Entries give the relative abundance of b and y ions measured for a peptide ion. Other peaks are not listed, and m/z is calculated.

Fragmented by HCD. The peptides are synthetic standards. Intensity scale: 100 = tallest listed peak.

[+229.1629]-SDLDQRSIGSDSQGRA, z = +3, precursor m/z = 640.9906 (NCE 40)
```text
{246.156, 2%} y2
{303.178, 6%} y3
{317.202, 7%} b1
{431.236, 4%} y4
{432.229, 48%} b2
{472.754, 8%} b6^2
{516.270, 3%} b7^2
{518.268, 51%} y5
{545.313, 15%} b3
{567.286, 1%} y11^2
{572.812, 3%} b8^2
{601.322, 3%} b9^2
{631.316, 55%} y12^2
{633.295, 4%} y6
{644.838, 2%} b10^2
{660.340, 100%} b4
{702.352, 17%} b11^2
{720.327, 5%} y7
{745.371, 13%} y14^2
{745.868, 10%} b12^2
{777.349, 20%} y8
{788.399, 4%} b5
{809.897, 1%} b13^2
{838.408, 3%} b14^2
{890.433, 5%} y9
{977.465, 10%} y10
```

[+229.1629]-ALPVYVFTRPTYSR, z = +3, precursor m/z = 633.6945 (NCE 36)
```text
{175.119, 37%} y1
{262.151, 2%} y2
{301.207, 28%} b1
{390.212, 32%} y6^2
{414.291, 74%} b2
{440.735, 9%} y7^2
{511.344, 6%} b3
{514.270, 8%} y8^2
{563.804, 5%} y9^2
{610.413, 100%} b4
{623.315, 11%} y5
{645.336, 4%} y10^2
{743.396, 12%} y12^2
{773.476, 82%} b5
{779.416, 28%} y6
{799.938, 4%} y13^2
{872.544, 30%} b6
{880.464, 9%} y7
{1019.613, 4%} b7
{1027.532, 6%} y8
{1289.664, 2%} y10
```

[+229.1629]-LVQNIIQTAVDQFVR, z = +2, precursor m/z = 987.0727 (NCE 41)
```text
{175.119, 46%} y1
{274.187, 5%} y2
{343.254, 100%} b1
{442.323, 38%} b2
{532.280, 13%} y9^2
{549.314, 72%} y4
{570.381, 31%} b3
{645.364, 3%} y11^2
{664.341, 8%} y5
{684.424, 56%} b4
{797.508, 31%} b5
{834.447, 6%} y7
{910.592, 17%} b6
{935.495, 9%} y8
{1038.651, 8%} b7
{1063.553, 7%} y9
{1176.637, 11%} y10
{1210.736, 4%} b9
{1289.721, 6%} y11
{1403.764, 4%} y12
{1531.823, 6%} y13
```

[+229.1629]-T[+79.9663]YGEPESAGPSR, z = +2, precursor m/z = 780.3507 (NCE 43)
```text
{175.119, 56%} y1
{262.151, 4%} y2
{359.204, 15%} y3
{400.698, 2%} y8^2
{411.184, 17%} b1
{416.225, 35%} y4
{487.262, 19%} y5
{574.294, 71%} y6
{631.269, 4%} b3
{703.337, 6%} y7
{760.312, 11%} b4
{800.390, 100%} y8
{929.432, 5%} y9
{986.454, 17%} y10
{1149.517, 18%} y11
```

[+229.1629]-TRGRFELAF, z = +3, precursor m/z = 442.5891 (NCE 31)
```text
{166.086, 100%} y1
{237.123, 17%} y2
{244.163, 5%} b2^2
{350.724, 7%} b4^2
{424.259, 7%} b5^2
{488.780, 97%} b6^2
{545.322, 62%} b7^2
{580.841, 48%} b8^2
{839.441, 5%} y7
```

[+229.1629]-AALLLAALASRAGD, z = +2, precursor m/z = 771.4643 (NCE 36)
```text
{134.045, 2%} y1
{191.066, 3%} y2
{262.103, 5%} y3
{301.207, 70%} b1
{372.244, 93%} b2
{418.204, 6%} y4
{485.328, 100%} b3
{505.237, 11%} y5
{576.274, 16%} y6
{598.413, 80%} b4
{640.916, 36%} b11^2
{676.435, 10%} b12^2
{689.358, 13%} y7
{704.945, 22%} b13^2
{711.497, 49%} b5
{760.395, 30%} y8
{782.534, 36%} b6
{831.432, 45%} y9
{853.571, 41%} b7
{944.516, 42%} y10
{966.655, 11%} b8
{1037.692, 6%} b9
{1057.600, 35%} y11
{1124.724, 2%} b10
{1170.684, 21%} y12
{1241.721, 27%} y13
```

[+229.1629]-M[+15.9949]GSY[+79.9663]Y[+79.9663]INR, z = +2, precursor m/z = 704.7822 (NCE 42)
```text
{175.119, 100%} y1
{289.162, 44%} y2
{377.206, 8%} b1
{402.246, 9%} y3
{434.227, 4%} b2
{521.259, 6%} b3
{645.276, 6%} y4
{764.289, 8%} b4
{888.305, 12%} y5
{975.337, 6%} y6
{1032.359, 20%} y7
```

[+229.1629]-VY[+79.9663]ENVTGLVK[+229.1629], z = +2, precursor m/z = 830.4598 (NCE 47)
```text
{329.239, 100%} b1
{376.276, 95%} y1
{475.344, 32%} y2
{572.268, 27%} b2
{588.428, 5%} y3
{645.450, 13%} y4
{701.311, 17%} b3
{746.497, 10%} y5
{815.354, 35%} b4
{845.566, 2%} y6
{914.422, 6%} b5
{959.609, 1%} y7
{1072.491, 3%} b7
```

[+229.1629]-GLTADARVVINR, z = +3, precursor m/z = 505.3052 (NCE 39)
```text
{175.119, 10%} y1
{287.192, 3%} b1
{289.162, 2%} y2
{378.746, 1%} y6^2
{400.276, 5%} b2
{402.246, 5%} y3
{414.264, 100%} y7^2
{457.766, 3%} b7^2
{501.323, 14%} b3
{507.301, 3%} b8^2
{556.835, 4%} b9^2
{557.820, 1%} y10^2
{572.361, 4%} b4
{600.383, 10%} y5
{613.377, 2%} b10^2
{670.398, 3%} b11^2
{687.387, 36%} b5
{758.425, 1%} b6
```

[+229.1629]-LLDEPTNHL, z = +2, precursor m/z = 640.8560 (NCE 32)
```text
{269.161, 95%} y2
{343.254, 21%} b1
{383.204, 20%} y3
{456.338, 13%} b2
{484.251, 4%} y4
{571.365, 100%} b3
{575.309, 75%} b8^2
{581.304, 29%} y5
{700.408, 91%} b4
{710.347, 12%} y6
{797.461, 5%} b5
{825.374, 3%} y7
{898.508, 29%} b6
{938.458, 3%} y8
{1012.551, 93%} b7
```

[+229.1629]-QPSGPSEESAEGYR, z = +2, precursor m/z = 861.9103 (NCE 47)
```text
{175.119, 63%} y1
{338.182, 7%} y2
{358.229, 100%} b1
{395.204, 62%} y3
{455.282, 5%} b2
{524.246, 6%} y4
{542.314, 14%} b3
{595.283, 9%} y5
{599.335, 21%} b4
{682.315, 27%} y6
{783.420, 6%} b6
{811.358, 14%} y7
{912.462, 4%} b7
{940.401, 4%} y8
{1027.433, 4%} y9
{1041.505, 2%} b8
{1124.485, 5%} y10
{1181.507, 4%} y11
{1268.539, 3%} y12
{1365.592, 11%} y13
```

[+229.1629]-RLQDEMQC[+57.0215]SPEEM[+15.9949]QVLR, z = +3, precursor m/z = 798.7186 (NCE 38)
```text
{175.119, 47%} y1
{193.639, 6%} b1^2
{250.181, 2%} b2^2
{288.203, 13%} y2
{314.211, 5%} b3^2
{371.724, 100%} b4^2
{386.271, 7%} b1
{387.271, 9%} y3
{436.245, 65%} b5^2
{499.355, 3%} b2
{501.766, 27%} b6^2
{509.255, 7%} y8^2
{515.330, 14%} y4
{565.795, 54%} b7^2
{627.414, 5%} b3
{645.810, 26%} b8^2
{662.365, 4%} y5
{689.326, 11%} b9^2
{742.441, 29%} b4
{791.408, 5%} y6
{802.374, 9%} b11^2
{866.895, 7%} b12^2
{871.484, 24%} b5
{920.451, 5%} y7
{1002.524, 16%} b6
{1017.503, 12%} y8
{1104.535, 5%} y9
{1130.583, 10%} b7
{1264.566, 3%} y10
{1377.645, 3%} b9
```